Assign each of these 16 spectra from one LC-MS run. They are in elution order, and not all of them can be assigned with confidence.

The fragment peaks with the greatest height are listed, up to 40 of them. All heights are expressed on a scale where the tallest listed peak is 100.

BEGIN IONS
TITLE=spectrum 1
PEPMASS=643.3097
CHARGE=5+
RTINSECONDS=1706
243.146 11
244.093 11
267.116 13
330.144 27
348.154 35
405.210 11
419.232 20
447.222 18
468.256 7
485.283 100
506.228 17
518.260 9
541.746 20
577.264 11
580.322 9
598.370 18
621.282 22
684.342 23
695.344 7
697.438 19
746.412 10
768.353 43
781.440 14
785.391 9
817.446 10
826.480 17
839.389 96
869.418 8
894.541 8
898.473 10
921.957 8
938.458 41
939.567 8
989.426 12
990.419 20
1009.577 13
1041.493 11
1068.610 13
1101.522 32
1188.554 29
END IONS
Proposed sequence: HKSQVN[Deamidated]GSGDAASQDDESEAKELEVIPNVR picked at isotope +2
Estimated probability: 90%
Residues the ladder does not order: H1-V5, G7-S8, G9-D10, S13-Q14, D15-K21, P27-R30
Peak assignments: 243.146 y4^2; 244.093 internal-QD; 468.256 y4-NH3; 485.283 y4; 506.228 b10^2; 541.746 b11^2; 577.264 b12^2; 580.322 b5; 598.370 y5; 695.344 b6; 697.438 y6; 826.480 y7; 839.389 b8; 921.957 y16^2; 939.567 y8; 1068.610 y9

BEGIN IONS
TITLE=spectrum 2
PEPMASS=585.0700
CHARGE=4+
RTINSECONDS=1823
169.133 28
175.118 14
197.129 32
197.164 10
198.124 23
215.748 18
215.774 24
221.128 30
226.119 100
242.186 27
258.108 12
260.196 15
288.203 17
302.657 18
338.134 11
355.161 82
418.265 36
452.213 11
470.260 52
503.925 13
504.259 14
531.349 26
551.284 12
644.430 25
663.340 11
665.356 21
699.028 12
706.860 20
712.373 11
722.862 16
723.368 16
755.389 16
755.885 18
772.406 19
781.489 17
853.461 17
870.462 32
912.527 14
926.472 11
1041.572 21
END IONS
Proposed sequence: LKPQEPVVDC[Carbamidomethyl]KEMHLIGTLK picked at isotope +2
Estimated probability: 99%
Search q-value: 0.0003
Residues the ladder does not order: L1-K2, P3-E5, P6-V7, C10-K11, G17-T18, L19-K20
Peak assignments: 242.186 b2; 260.196 y2; 355.161 internal-PQE; 418.265 y4; 452.213 internal-PQEP; 531.349 y5; 551.284 internal-PQEPV; 644.430 y6; 665.356 y11^2; 712.373 b12^2; 722.862 y12^2; 723.368 y12^2 M+1; 772.406 y13^2; 781.489 y7; 870.462 y15^2; 912.527 y8; 926.472 y16-NH3^2; 1041.572 y9

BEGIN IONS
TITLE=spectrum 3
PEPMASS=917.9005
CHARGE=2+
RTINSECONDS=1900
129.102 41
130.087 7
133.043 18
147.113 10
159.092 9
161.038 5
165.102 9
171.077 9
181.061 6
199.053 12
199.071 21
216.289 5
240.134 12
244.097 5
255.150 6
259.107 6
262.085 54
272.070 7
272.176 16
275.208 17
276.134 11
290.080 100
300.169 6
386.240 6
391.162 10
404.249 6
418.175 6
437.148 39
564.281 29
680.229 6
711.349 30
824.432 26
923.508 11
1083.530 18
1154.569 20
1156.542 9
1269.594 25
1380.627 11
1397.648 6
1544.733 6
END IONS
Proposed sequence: C[Carbamidomethyl]EFQDAC[Carbamidomethyl]VLFC[Carbamidomethyl]EKK picked at isotope +1
Estimated probability: 99%
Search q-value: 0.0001
Protein's organism: Echinococcus multilocularis
Residues the ladder does not order: C1-E2
Peak assignments: 129.102 y1-H2O; 130.087 y1-NH3; 133.043 a1; 147.113 y1; 262.085 a2; 272.070 b2-H2O; 275.208 y2; 276.134 internal-FQ; 290.080 b2; 386.240 y3-H2O; 391.162 internal-FQD; 404.249 y3; 418.175 internal-C[Carbamidomethyl]EK; 437.148 b3; 564.281 y4; 680.229 b5; 711.349 y5; 824.432 y6; 923.508 y7; 1083.530 y8; 1154.569 y9; 1269.594 y10; 1380.627 y11-NH3; 1397.648 y11; 1544.733 y12

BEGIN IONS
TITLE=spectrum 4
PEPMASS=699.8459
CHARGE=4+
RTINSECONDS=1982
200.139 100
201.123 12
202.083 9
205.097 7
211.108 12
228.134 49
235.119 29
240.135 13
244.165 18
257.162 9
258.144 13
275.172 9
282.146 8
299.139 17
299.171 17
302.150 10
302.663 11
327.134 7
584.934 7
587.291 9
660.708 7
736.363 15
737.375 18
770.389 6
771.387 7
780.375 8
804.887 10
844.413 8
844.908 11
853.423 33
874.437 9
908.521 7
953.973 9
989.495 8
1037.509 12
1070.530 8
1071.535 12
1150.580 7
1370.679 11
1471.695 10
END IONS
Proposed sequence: NLAGFSNNASLPHTGYIYHSEFVQK picked at isotope +2
Estimated probability: 85%
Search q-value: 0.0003
Protein's organism: Echinococcus multilocularis
Residues the ladder does not order: N1-L2, G4-L11, G15-Y16, S20-V23, Q24-K25
Peak assignments: 200.139 a2; 201.123 internal-SL; 202.083 internal-SN; 205.097 internal-GF; 211.108 b2-NH3; 228.134 b2; 235.119 internal-PH; 257.162 y2-H2O; 258.144 y2-NH3; 275.172 y2; 282.146 b3-NH3; 299.171 b3; 736.363 y12^2; 737.375 y6; 804.887 y13^2; 844.413 y14-H2O^2; 844.908 y14-NH3^2; 853.423 y14^2; 874.437 y7; 1037.509 y8; 1071.535 b11-H2O; 1150.580 y9; 1370.679 y11; 1471.695 y12

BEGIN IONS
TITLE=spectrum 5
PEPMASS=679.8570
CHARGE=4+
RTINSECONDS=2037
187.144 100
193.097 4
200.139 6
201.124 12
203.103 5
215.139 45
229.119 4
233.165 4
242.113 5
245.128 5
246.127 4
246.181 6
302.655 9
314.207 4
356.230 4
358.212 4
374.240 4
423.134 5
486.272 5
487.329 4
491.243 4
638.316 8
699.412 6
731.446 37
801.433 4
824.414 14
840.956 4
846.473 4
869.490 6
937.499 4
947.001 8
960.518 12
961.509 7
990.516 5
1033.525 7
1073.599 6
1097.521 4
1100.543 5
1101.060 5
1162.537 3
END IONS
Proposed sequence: TLVTTGYSPDHEVNKINDPFLQVK picked at isotope +1
Estimated probability: 99%
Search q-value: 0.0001
Protein's organism: Echinococcus multilocularis
Residues the ladder does not order: T1-L2, G6-Y7, P9-D10, H11-K15, P19-F20, V23-K24
Peak assignments: 187.144 a2; 201.124 internal-VT; 203.103 internal-TT; 215.139 b2; 229.119 internal-EV; 245.128 internal-PF; 246.181 y2; 314.207 b3; 356.230 y3-H2O; 358.212 internal-PFL; 374.240 y3; 486.272 internal-PFLQ; 487.329 y4; 731.446 y6; 840.956 y14^2; 846.473 y7; 947.001 y16^2; 960.518 y8; 990.516 y17^2; 1073.599 y9; 1100.543 y19^2

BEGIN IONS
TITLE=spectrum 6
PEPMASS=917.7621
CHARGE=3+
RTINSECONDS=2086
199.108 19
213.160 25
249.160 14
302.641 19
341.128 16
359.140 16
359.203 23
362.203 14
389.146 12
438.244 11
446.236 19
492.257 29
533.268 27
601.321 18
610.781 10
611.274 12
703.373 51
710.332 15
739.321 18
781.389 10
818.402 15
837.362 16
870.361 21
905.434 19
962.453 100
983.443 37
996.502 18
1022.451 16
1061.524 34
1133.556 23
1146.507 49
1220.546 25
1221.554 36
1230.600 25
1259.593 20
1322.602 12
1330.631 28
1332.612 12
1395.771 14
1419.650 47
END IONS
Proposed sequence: GEMVGHQMLYIAPTC[Carbamidomethyl]VGSDGLSSPSR picked at isotope +2
Estimated probability: 99%
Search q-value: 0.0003
Protein's organism: Echinococcus multilocularis
Residues the ladder does not order: G1-Q7, G20-L21, P24-R26
Peak assignments: 199.108 internal-PT; 341.128 internal-PTC[Carbamidomethyl]-H2O; 359.140 internal-PTC[Carbamidomethyl]; 359.203 y3; 446.236 y4; 533.268 y5; 611.274 y12^2; 703.373 y7; 710.332 y14^2; 739.321 b7; 818.402 y8; 870.361 b8; 905.434 y9; 962.453 y10; 983.443 b9; 1061.524 y11; 1146.507 b10; 1221.554 y12; 1259.593 b11; 1322.602 y13; 1330.631 b12; 1419.650 y14

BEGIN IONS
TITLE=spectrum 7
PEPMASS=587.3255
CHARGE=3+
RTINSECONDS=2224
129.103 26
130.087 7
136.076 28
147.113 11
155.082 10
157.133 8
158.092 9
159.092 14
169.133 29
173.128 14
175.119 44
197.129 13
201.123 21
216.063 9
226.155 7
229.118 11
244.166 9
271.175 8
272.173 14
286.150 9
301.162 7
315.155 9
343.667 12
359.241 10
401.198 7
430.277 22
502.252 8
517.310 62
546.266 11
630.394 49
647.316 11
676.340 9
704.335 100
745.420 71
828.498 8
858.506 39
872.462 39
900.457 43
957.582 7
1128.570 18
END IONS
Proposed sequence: REPYTGPVIDLSAALR picked at isotope +2
Estimated probability: 99%
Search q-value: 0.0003
Protein's organism: Echinococcus multilocularis
Residues the ladder does not order: R1-E2, P3-Y4, A14-L15
Peak assignments: 136.076 Imm-Y; 155.082 internal-GP; 158.092 y1-NH3; 169.133 internal-PV-CO; 173.128 internal-LS-CO; 175.119 y1; 197.129 internal-PV; 201.123 internal-LS; 229.118 internal-ID; 271.175 y2-NH3; 286.150 b2; 315.155 b5-H2O^2; 343.667 b6-H2O^2; 359.241 y3; 401.198 b7^2; 430.277 y4; 517.310 y5; 546.266 b4; 630.394 y6; 647.316 b5; 676.340 a6; 704.335 b6; 745.420 y7; 858.506 y8; 872.462 a8; 900.457 b8; 1128.570 b10

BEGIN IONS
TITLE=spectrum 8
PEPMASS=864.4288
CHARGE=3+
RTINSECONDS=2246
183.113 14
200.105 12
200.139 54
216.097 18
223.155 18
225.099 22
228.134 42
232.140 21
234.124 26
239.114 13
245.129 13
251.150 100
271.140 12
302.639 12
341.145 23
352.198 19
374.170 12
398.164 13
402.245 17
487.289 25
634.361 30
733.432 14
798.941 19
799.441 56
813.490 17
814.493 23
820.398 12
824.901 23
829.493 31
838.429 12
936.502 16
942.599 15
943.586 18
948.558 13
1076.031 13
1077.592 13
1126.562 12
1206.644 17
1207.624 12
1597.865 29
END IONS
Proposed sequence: LHTSPFEELDDVEESKVFGPSVK picked at isotope +2
Estimated probability: 90%
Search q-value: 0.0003
Protein's organism: Echinococcus multilocularis
Residues the ladder does not order: L1-H2, P5-V12, S15-K16, G19-K23
Peak assignments: 223.155 a2; 251.150 b2; 352.198 b3; 374.170 internal-PFE; 487.289 y5; 634.361 y6; 733.432 y7; 948.558 y9; 1076.031 y19^2; 1077.592 y10; 1206.644 y11

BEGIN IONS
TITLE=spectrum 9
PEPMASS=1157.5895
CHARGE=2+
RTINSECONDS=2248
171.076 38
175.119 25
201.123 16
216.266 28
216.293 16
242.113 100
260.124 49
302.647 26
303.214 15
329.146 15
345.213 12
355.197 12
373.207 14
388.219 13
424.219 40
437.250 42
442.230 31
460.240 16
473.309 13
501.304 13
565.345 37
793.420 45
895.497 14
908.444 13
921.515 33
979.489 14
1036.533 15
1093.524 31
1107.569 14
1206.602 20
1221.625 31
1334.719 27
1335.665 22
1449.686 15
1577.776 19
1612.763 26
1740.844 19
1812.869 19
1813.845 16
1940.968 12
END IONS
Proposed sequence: STAISLYNELNADQLDYVRK picked at isotope +1
Estimated probability: 99%
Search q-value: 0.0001
Protein's organism: Echinococcus multilocularis
Residues the ladder does not order: S1-A3, N8-E9, Q14-D16, Y17-V18, R19-K20
Peak assignments: 171.076 b2-H2O; 201.123 internal-IS; 242.113 b3-H2O; 260.124 b3; 303.214 y2; 345.213 a4; 355.197 b4-H2O; 373.207 b4; 442.230 b5-H2O; 460.240 b5; 565.345 y4; 921.515 y7; 1036.533 y8; 1107.569 y9; 1206.602 b11; 1221.625 y10; 1334.719 y11; 1577.776 y13; 1740.844 y14; 1940.968 y16

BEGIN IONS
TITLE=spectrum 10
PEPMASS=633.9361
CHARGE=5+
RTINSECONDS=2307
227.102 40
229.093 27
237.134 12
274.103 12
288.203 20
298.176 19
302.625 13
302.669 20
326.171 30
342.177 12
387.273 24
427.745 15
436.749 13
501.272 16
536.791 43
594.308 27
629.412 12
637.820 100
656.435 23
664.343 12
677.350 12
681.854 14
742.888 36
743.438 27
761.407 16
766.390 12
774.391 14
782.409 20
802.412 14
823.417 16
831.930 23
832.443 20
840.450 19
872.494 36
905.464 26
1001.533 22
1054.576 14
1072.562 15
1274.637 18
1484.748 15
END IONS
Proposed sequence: NNLVHEIGNILHPEVPISDAEENNKVIR picked at isotope +2
Estimated probability: 90%
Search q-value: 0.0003
Protein's organism: Echinococcus multilocularis
Residues the ladder does not order: V4-H12, P13-V15, P16-I17, N24-K25, I27-R28
Peak assignments: 227.102 internal-PE; 229.093 b2; 237.134 internal-VH; 274.103 internal-SDA; 288.203 y2; 298.176 internal-PIS; 326.171 internal-PEV; 342.177 b3; 387.273 y3; 427.745 y7-H2O^2; 436.749 y7^2; 501.272 y8^2; 536.791 y9^2; 594.308 y10^2; 629.412 y5; 637.820 y11^2; 742.888 y13^2; 743.438 y6; 782.409 b14-NH3^2; 802.412 b7-H2O; 831.930 b15-NH3^2; 840.450 b15^2; 872.494 y7; 905.464 y16^2; 1001.533 y8; 1054.576 y9-H2O; 1072.562 y9; 1274.637 y11; 1484.748 y13

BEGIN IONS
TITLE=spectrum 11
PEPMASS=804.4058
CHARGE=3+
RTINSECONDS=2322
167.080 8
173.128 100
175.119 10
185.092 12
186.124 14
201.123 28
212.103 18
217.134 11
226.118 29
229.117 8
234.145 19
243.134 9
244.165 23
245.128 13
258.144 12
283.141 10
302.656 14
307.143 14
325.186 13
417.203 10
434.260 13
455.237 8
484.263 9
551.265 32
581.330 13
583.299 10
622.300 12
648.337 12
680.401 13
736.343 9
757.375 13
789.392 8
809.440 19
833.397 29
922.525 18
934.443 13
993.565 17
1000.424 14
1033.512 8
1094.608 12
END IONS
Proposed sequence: SIGAVFHASTGC[Carbamidomethyl]QTALEVFTVSK picked at isotope +1
Estimated probability: 85%
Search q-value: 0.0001
Protein's organism: Echinococcus multilocularis
Residues the ladder does not order: S1-I2, A4-Q13, T20-V21, S22-K23
Peak assignments: 173.128 a2; 201.123 b2; 229.117 internal-EV; 234.145 y2; 243.134 internal-LE; 258.144 b3; 434.260 y4; 455.237 internal-AVFH; 581.330 y5; 680.401 y6; 809.440 y7; 922.525 y8; 993.565 y9; 1094.608 y10

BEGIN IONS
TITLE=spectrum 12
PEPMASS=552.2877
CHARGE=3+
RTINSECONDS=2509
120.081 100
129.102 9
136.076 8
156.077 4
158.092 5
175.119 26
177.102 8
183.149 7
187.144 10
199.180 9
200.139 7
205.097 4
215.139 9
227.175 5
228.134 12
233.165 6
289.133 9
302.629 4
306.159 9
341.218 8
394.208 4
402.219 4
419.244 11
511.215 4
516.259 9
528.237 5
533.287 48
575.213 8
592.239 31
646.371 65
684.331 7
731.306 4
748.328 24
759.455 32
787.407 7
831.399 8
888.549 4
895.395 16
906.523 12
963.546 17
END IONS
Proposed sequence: KM[Oxidation]SDNVGFLLNLMR picked at isotope +1
Estimated probability: 99%
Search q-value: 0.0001
Protein's organism: Echinococcus multilocularis
Residues the ladder does not order: K1-N5
Peak assignments: 120.081 Imm-F; 158.092 y1-NH3; 175.119 y1; 177.102 internal-GF-CO; 199.180 internal-LL-CO; 200.139 internal-LN-CO; 205.097 internal-GF; 227.175 internal-LL; 228.134 internal-LN; 289.133 y2-NH3; 306.159 y2; 341.218 internal-LLN; 402.219 y3-NH3; 419.244 y3; 516.259 y4-NH3; 533.287 y4; 575.213 b5-NH3; 592.239 b5; 646.371 y5; 684.331 b7-CH4SO; 731.306 b7-NH3; 748.328 b7; 759.455 y6; 831.399 b8-CH4SO; 895.395 b8; 906.523 y7; 963.546 y8

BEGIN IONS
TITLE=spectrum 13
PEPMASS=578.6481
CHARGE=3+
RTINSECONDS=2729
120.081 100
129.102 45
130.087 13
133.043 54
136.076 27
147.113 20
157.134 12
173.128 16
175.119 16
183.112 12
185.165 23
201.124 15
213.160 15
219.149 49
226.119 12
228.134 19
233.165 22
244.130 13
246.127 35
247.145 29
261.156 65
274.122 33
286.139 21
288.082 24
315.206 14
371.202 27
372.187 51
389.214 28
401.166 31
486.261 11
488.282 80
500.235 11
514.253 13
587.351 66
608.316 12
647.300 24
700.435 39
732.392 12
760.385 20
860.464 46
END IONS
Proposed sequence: VFIDDGLIC[Carbamidomethyl]LVVQNK picked at isotope +1
Estimated probability: 99%
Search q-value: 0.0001
Protein's organism: Echinococcus multilocularis
Residues the ladder does not order: V1-F2, I3-G6
Peak assignments: 120.081 Imm-F; 129.102 y1-H2O; 130.087 y1-NH3; 133.043 Imm-C(cam); 147.113 y1; 185.165 internal-LV-CO; 213.160 internal-LV; 219.149 a2; 228.134 internal-VQ; 244.130 y2-NH3; 246.127 internal-IC[Carbamidomethyl]-CO; 247.145 b2; 261.156 y2; 274.122 internal-IC[Carbamidomethyl]; 286.139 internal-DGL; 288.082 internal-DDG; 371.202 y3-H2O; 372.187 y3-NH3; 389.214 y3; 401.166 internal-IDDG; 488.282 y4; 587.351 y5; 647.300 b6; 700.435 y6; 732.392 a7; 760.385 b7; 860.464 y7

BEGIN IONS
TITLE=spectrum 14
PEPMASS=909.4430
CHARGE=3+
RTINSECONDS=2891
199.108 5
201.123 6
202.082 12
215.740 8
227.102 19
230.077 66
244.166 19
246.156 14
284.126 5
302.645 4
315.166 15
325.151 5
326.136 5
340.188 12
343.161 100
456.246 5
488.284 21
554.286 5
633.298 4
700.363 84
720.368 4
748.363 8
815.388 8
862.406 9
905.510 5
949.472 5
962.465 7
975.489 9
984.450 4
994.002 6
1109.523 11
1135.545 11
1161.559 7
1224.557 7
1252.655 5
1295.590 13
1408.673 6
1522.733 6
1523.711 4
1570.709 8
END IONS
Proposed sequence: NDIIPEIVDGHNIADFFDPDIEAR picked at isotope +1
Estimated probability: 99%
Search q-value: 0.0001
Protein's organism: Echinococcus multilocularis
Residues the ladder does not order: N1-D2, P5-N12, P19-D20, I21-E22, A23-R24
Peak assignments: 199.108 internal-PE-CO; 202.082 a2; 227.102 internal-PE; 230.077 b2; 246.156 y2; 315.166 a3; 325.151 b3-H2O; 326.136 b3-NH3; 340.188 internal-IPE; 343.161 b3; 456.246 b4; 488.284 y4; 554.286 internal-PEIVD; 700.363 y6; 815.388 y7; 962.465 y8; 1109.523 y9; 1135.545 y20^2; 1224.557 y10; 1295.590 y11; 1408.673 y12

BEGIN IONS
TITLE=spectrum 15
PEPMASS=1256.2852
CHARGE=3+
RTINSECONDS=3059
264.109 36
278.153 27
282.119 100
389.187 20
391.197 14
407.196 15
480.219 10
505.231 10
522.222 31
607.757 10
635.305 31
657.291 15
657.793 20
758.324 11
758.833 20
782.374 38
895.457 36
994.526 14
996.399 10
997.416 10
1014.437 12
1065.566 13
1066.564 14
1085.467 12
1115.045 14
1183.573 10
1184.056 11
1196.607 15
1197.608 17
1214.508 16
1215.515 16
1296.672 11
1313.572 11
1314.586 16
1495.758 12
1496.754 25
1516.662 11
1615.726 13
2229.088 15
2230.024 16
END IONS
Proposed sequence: no confident match

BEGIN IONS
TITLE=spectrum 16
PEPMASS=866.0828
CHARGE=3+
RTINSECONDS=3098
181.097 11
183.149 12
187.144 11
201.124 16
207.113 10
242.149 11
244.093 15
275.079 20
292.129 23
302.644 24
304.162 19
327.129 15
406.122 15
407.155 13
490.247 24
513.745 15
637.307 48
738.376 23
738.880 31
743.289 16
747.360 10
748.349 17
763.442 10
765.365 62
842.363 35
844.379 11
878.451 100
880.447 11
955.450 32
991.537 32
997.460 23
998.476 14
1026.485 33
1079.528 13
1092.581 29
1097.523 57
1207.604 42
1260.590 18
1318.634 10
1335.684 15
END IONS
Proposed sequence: C[Carbamidomethyl]NMLSHVLAAYQDTLLQFWER picked at isotope +1
Estimated probability: 70%
Not ruled out: C[Carbamidomethyl]NMLSHVLAAYQ[Deamidated]DTLLQFWER, probability 20%
Protein's organism: Echinococcus multilocularis
Peak assignments (first sequence): 201.124 internal-LS; 242.149 internal-LQ; 244.093 internal-QD; 275.079 b2; 292.129 internal-YQ; 304.162 y2; 406.122 b3; 407.155 internal-YQD; 490.247 y3; 513.745 b9^2; 637.307 y4; 743.289 b6; 747.360 y5-H2O; 748.349 y5-NH3; 765.365 y5; 842.363 b7; 878.451 y6; 955.450 b8; 991.537 y7; 1026.485 b9; 1092.581 y8; 1097.523 b10; 1207.604 y9; 1260.590 b11; 1318.634 y10-NH3; 1335.684 y10

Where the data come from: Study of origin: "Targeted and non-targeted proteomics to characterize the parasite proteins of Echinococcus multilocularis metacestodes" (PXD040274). Source species: Echinococcus multilocularis. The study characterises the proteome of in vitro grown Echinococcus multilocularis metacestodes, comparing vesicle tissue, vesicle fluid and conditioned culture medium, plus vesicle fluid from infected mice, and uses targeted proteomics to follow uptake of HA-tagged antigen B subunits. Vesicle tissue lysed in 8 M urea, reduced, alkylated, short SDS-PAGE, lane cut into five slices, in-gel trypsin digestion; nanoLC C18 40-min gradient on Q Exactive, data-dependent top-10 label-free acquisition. Sample conditions: material: metacestode vesicle tissue; method: nanoLC C18, Q Exactive, data-dependent label-free. Proteins were cut into peptides with trypsin. Precursors were fragmented using HCD.